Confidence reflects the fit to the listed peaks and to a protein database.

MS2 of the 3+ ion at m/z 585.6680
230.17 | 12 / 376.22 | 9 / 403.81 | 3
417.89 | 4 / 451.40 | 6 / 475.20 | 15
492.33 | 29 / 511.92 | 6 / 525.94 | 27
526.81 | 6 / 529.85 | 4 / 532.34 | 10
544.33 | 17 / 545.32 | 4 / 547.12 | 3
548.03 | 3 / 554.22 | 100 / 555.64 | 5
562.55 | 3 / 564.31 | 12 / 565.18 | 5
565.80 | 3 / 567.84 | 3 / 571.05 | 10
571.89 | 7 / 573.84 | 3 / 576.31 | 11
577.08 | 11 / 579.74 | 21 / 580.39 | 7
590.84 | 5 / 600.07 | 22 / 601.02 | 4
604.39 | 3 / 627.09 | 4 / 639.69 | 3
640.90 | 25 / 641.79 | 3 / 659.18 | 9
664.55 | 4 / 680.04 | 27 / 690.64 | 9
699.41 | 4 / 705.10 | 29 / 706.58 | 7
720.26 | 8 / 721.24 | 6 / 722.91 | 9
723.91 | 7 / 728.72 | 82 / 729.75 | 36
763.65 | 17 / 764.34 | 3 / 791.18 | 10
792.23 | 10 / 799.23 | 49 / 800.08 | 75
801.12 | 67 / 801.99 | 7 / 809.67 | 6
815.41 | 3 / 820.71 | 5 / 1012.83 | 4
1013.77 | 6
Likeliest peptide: (+229.16)-SC(+57.02)K(+229.16)SETEVK(+229.16) - 80% / another sequence or form - 20%
Precursor neutral mass: 1753.982 Da
Assignments: b5++ (525.94), b7++ (640.90), precursor-H2O+++ (579.74), y2 (475.20), b6++ (576.31), y1 (376.22), b8++ (690.64), y8++ (720.26), y3 (604.39)

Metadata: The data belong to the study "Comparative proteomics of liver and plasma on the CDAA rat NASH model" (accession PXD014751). Sampled organism(s): Rattus norvegicus. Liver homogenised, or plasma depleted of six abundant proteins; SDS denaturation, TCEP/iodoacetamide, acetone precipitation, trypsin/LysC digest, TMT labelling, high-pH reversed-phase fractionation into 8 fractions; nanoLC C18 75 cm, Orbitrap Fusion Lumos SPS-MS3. Sample conditions: strain: Han Wistar (RjHan:WI); time: 12 weeks on diet; diet: CDAA and CSAA animals mixed in one TMT plex. The proteins were cleaved with trypsin. The spectra come from Orbitrap Fusion Lumos, and fragmentation was by CID. Fragment masses are of low resolution, good to about 0.5 m/z.